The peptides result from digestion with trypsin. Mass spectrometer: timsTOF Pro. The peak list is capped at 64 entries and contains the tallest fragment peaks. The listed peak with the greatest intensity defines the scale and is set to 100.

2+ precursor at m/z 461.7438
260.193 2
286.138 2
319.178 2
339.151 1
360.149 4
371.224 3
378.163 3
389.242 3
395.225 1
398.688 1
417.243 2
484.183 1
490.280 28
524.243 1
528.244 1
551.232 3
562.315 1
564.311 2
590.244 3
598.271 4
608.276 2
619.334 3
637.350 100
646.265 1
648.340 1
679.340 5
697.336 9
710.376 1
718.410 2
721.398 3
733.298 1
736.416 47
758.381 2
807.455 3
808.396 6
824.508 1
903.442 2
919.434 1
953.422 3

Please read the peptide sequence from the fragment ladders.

A neutral mass of 921.473 Da follows from the precursor at m/z 461.7438 with charge 2+.

y ions read from the C-terminal end; the starting point is water plus a proton (19.018):
y2 260.193: +241.175 = a mass that would fit K + L/I
y3 389.242: +129.049 = E
y4 490.280: +101.038 = T
y5 637.350: +147.070 = F
y6 736.416: +99.066 = V
y7 807.455: +71.039 = A
Last y ion to whole peptide (MH+): 115.03 = D

These singly charged ions give only part of the sequence: DAVFTE<gap 241.175>.

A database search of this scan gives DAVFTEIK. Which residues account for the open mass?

IK weighs 241.179, for the gap of 241.175.
Its calculated mass is 921.481 Da, and the precursor gives 921.473.

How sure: 0.99
What each peak is:
260.19: y2+
389.24: y3+
490.28: y4+
637.35: y5+
319.18: y5++
736.42: y6+
807.46: y7+
286.14: b3+
371.22: y3-H2O+
619.33: y5-H2O+
718.41: y6-H2O+
395.23: y7-H2O++
360.15: int(FTE-H2O)
378.16: int(FTE)